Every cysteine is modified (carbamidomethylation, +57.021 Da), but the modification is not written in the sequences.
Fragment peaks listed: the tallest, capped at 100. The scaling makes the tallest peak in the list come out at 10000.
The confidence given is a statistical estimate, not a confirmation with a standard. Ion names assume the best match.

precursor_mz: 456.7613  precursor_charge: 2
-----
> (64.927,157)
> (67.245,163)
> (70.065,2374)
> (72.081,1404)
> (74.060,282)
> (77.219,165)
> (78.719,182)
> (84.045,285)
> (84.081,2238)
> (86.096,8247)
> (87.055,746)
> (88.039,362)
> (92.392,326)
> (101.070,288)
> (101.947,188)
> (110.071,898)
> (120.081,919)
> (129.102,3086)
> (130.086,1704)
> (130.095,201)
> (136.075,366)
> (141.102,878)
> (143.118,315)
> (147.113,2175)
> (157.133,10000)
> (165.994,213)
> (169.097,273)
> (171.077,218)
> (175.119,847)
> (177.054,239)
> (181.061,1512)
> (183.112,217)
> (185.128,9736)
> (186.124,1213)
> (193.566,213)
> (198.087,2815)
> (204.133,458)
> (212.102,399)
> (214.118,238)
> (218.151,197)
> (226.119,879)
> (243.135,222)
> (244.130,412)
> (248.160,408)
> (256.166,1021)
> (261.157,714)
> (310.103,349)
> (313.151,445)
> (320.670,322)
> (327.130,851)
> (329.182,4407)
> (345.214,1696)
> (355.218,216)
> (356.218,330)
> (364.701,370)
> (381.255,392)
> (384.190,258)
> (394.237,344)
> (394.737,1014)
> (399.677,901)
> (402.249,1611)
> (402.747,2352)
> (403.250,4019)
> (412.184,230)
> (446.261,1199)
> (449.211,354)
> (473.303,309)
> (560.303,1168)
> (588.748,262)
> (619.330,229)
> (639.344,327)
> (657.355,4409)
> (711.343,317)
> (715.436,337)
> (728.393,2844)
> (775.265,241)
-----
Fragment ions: 147.113 [y1 +K]; 248.160 [y2 +T]; 345.214 [y3 +P]; 446.261 [y4 +T]; 560.303 [y5 +N]; 657.355 [y6 +P]; 329.182 [y6++]; 728.393 [y7 +A]; 364.701 [y7++]; 185.128 [b2 +AL]; 256.166 [b3 +A]; 129.102 [y1-H2O]; 130.086 [y1-NH3]; 639.344 [y6-H2O]; 320.670 [y6-NH3++]; 157.133 [a2]; 141.102 [internal-AP-CO]; 169.097 [internal-AP]; 212.102 [internal-PN]; 313.151 [internal-PNT]; 384.190 [internal-APNT]; 70.065 [P immonium]; 74.060 [T immonium]; 84.081 [K-NH3 immonium]; 86.096 [L/I immonium]; 87.055 [N immonium]
Rank 1: ALAPNTPTK
Confidence: very high, 99%
Mods: none | Elemental formula: C40H69N11O13 | Calculated monoisotopic mass: 911.5076 Da | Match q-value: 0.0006 | Organism: Helicobacter pylori | Precursor neutral mass: 911.508 Da

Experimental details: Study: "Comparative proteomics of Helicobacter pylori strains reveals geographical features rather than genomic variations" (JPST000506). Conditions of this sample: organism: Helicobacter pylori. Protease used: trypsin.